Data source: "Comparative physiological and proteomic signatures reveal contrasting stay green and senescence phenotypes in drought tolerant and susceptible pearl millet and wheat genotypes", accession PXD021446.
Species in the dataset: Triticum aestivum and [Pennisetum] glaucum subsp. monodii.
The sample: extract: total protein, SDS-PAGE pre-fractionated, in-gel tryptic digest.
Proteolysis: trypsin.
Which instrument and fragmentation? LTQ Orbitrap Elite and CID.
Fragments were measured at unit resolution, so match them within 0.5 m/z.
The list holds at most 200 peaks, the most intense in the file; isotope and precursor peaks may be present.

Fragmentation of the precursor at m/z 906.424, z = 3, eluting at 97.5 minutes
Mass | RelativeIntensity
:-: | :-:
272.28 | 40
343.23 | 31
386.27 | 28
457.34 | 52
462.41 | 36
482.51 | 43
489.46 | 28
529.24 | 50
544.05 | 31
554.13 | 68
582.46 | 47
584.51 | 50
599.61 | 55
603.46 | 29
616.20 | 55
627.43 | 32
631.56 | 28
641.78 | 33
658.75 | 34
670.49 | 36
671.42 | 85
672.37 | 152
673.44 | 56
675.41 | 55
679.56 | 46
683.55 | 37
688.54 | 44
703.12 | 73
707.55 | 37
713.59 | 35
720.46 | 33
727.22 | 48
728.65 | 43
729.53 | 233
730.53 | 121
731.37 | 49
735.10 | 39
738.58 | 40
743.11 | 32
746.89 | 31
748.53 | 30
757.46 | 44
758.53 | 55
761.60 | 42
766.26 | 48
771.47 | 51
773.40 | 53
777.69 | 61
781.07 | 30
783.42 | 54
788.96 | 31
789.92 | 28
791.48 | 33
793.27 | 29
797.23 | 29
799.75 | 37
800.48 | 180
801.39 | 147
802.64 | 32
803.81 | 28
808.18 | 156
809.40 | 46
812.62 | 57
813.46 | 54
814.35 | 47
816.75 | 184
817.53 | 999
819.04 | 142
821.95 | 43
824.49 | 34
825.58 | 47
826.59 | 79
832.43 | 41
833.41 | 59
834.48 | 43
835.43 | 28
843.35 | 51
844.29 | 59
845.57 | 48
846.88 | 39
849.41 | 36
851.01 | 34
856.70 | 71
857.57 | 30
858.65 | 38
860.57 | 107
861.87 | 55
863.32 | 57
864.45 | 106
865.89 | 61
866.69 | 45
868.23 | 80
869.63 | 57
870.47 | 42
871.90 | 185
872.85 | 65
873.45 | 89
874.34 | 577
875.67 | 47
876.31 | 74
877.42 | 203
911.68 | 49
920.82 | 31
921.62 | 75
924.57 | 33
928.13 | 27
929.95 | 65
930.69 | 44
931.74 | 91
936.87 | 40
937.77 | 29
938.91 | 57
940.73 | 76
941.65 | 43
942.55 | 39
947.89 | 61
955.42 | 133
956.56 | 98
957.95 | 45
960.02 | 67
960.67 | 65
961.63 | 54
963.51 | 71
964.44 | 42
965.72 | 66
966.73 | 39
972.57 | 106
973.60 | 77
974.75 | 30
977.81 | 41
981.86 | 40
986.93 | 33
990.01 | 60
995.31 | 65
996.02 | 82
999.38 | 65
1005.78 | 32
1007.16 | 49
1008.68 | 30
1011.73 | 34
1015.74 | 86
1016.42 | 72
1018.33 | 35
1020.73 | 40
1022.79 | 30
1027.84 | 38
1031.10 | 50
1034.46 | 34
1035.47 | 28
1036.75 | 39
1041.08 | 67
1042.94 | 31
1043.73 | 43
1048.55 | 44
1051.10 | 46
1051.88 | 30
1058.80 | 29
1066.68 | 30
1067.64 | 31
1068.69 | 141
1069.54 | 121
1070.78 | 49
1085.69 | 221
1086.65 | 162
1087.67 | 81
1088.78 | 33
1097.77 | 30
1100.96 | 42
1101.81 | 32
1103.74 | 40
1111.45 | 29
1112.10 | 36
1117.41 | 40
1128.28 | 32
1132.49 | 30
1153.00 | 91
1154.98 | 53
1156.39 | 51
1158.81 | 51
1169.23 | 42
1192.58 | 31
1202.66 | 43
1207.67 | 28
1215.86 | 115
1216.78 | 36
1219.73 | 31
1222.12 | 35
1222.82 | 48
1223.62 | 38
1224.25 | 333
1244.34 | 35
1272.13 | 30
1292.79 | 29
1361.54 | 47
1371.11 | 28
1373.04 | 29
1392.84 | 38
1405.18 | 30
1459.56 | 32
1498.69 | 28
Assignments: 729.53: y8, 1085.69: b9, 816.75: y16^2, 800.48: y9, 1086.65: b9 M+1, 808.18: y16-H2O^2, 672.37: y7, 1068.69: b9-NH3, 955.42: b8-NH3, 730.53: y8 M+1, 1069.54: b9-NH3 M+1, 864.45: y17-H2O^2, 972.57: b8, 956.56: b8-NH3 M+1, 873.45: y17^2, 1015.74: y19^2, 671.42: b6-NH3, 973.60: b8 M+1, 673.44: y7 M+1, 457.34: y4, 272.28: y2
Candidates, best first:
1. GDNQSWK[+43.0058]ILPWGEEAYAGGSANAPR (confidence 0.65)
2. [+43.0058]-GDNQSWKILPWGEEAYAGGSANAPR (confidence 0.15)
Measured neutral mass: 2716.250 Da